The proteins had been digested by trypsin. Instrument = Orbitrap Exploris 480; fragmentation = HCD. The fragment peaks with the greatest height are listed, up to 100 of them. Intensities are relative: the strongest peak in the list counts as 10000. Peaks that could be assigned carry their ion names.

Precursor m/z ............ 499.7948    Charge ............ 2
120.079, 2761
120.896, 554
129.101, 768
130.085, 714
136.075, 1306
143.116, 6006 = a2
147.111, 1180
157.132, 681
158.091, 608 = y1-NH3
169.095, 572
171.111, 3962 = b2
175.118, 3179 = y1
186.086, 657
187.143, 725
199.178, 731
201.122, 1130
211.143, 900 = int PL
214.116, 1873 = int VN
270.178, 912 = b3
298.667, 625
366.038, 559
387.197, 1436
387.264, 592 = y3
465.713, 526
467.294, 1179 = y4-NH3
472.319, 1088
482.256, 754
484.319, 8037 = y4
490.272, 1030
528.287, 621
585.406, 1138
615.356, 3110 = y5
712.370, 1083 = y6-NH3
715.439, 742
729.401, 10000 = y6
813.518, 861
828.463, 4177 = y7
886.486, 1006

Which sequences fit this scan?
{"GLVNMPLVR": "99%"}